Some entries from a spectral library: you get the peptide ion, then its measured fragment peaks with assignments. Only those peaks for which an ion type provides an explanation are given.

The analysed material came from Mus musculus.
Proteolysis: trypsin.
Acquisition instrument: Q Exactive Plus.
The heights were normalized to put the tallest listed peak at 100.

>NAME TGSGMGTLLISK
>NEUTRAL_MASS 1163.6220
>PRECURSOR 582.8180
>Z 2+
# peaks
x=84.081 y=24 (immonium K-NH3); x=86.097 y=100 (immonium L/I)
x=104.053 y=20 (immonium M); x=129.102 y=27 (y1-H2O+)
x=130.086 y=13 (y1-NH3+); x=131.081 y=24 (a2+)
x=147.113 y=21 (y1+); x=159.076 y=46 (b2+)
x=216.134 y=7 (y2-H2O+); x=234.144 y=43 (y2+)
x=246.108 y=7 (b3+); x=272.161 y=7 (int GTL)
x=285.118 y=7 (b4-H2O+); x=347.229 y=19 (y3+)
x=385.245 y=11 (int GTLL); x=460.312 y=11 (y4+)
x=573.395 y=7 (y5+); x=674.440 y=6 (y6+)
x=731.465 y=49 (y7+); x=800.396 y=6 (b9-H2O+)
x=862.509 y=10 (y8+); x=919.524 y=19 (y9+)
x=1006.560 y=11 (y10+)
END
Confidence: confident, 99%

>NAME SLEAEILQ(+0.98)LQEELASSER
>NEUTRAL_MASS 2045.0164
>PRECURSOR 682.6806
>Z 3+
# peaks
x=173.128 y=84 (a2+); x=175.119 y=31 (y1+)
x=199.180 y=8 (int IL-CO); x=201.086 y=13 (int EA)
x=201.123 y=43 (b2+); x=215.138 y=17 (int LE-CO)
x=225.123 y=9 (int LE-H2O); x=227.174 y=7 (int IL)
x=241.080 y=14 (int EE-H2O); x=242.150 y=22 (int LQ)
x=243.133 y=36 (int LE); x=258.108 y=10 (int QE)
x=259.093 y=8 (int EE); x=312.154 y=7 (b3-H2O+)
x=314.171 y=15 (int LEA); x=330.160 y=17 (b3+)
x=356.218 y=12 (int EIL); x=371.191 y=8 (int Q(+0.98)LQ)
x=383.192 y=10 (b4-H2O+); x=391.194 y=20 (y3+)
x=401.201 y=14 (b4+); x=443.211 y=8 (int LEAE)
x=478.225 y=70 (y4+); x=512.235 y=25 (b5-H2O+)
x=530.244 y=25 (b5+); x=549.262 y=100 (y5+)
x=625.320 y=20 (b6-H2O+); x=643.326 y=22 (b6+)
x=662.345 y=66 (y6+); x=738.401 y=9 (b7-H2O+)
x=756.402 y=9 (b7+); x=773.376 y=7 (y7-H2O+)
x=791.389 y=59 (y7+); x=867.444 y=4 (b8-H2O+)
x=885.456 y=14 (b8+); x=902.414 y=9 (y8-H2O+)
x=920.423 y=72 (y8+); x=1031.464 y=20 (y9-NH3+)
x=1048.477 y=16 (y9+); x=1161.572 y=19 (y10+)
x=1290.612 y=13 (y11+)
END
Confidence: confident, 99%